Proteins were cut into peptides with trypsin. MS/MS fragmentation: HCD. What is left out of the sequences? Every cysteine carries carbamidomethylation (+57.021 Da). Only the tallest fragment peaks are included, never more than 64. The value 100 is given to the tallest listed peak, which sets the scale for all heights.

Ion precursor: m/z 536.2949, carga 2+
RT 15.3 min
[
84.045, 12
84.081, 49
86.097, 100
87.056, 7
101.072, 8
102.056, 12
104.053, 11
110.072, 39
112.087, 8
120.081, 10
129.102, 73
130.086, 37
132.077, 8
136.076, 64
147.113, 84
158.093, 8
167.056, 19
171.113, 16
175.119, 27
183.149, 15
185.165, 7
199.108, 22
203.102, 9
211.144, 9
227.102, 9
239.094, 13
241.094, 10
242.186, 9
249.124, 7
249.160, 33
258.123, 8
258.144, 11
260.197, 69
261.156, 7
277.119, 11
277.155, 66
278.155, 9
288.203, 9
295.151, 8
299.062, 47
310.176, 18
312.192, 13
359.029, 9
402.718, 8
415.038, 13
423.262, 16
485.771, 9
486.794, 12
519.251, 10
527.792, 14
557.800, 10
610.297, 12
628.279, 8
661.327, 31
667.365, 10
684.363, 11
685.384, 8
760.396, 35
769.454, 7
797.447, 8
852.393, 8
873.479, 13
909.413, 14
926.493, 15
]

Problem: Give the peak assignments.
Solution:
175.119  y1
661.327  y6
760.396  y7
873.479  y8
485.771  y9++
199.108  b2
312.192  b3
158.093  y1-NH3
171.113  a2
86.097  immonium L/I
87.056  immonium N
112.087  immonium R-NH3

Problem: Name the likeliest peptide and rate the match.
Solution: TPIVSNSTPR
Assignment confidence: near certain, 99%
Alternatives: none

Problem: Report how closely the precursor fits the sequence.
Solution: The theoretical value, m/z 536.2933, yields a relative error of +3.0 ppm.

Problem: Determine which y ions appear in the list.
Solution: y1, y6, y7, y8 and y9.

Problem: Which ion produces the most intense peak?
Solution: m/z 86.097 corresponds to immonium L/I, i.e. the immonium ion of leucine or isoleucine.